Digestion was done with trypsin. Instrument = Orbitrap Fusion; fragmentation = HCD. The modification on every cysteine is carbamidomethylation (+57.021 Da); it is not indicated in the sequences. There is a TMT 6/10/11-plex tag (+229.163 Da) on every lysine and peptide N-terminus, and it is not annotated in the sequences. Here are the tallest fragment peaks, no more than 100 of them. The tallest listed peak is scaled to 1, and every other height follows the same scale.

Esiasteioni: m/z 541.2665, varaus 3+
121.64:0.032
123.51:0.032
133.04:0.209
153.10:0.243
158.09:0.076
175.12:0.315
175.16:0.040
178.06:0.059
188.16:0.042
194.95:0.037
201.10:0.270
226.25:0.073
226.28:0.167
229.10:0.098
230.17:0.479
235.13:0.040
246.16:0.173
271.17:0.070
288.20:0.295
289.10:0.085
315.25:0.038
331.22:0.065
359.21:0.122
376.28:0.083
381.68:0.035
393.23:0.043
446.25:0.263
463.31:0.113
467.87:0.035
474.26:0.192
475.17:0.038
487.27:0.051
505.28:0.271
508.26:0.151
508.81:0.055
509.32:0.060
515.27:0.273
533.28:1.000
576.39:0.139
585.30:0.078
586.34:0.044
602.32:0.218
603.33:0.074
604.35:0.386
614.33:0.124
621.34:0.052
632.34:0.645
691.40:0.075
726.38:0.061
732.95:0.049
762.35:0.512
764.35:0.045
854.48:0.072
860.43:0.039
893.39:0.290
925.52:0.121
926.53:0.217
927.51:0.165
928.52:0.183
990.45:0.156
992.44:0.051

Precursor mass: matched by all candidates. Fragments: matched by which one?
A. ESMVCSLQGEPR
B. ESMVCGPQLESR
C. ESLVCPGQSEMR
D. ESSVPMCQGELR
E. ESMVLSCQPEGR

D, i.e. ESSVPMCQGELR. b and y ions that find a matching peak: 3 for A, 6 for B, 3 for C, 13 for D and 3 for E.

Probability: 0.99
Fragment ions: [(175.12, "y1+"), (288.20, "y2+"), (474.26, "y4+"), (602.32, "y5+"), (762.35, "y6+"), (381.68, "y6++"), (893.39, "y7+"), (990.45, "y8+"), (359.21, "b1+"), (446.25, "b2+"), (533.28, "b3+"), (632.34, "b4+"), (860.43, "b6+"), (158.09, "y1-NH3+"), (271.17, "y2-NH3+"), (585.30, "y5-NH3+"), (515.27, "b3-H2O+"), (614.33, "b4-H2O+"), (331.22, "a1+"), (505.28, "a3+"), (604.35, "a4+"), (201.10, "int PM-CO"), (229.10, "int PM"), (289.10, "int CQ"), (133.04, "C(cam) immonium"), (230.17, "whole tag")]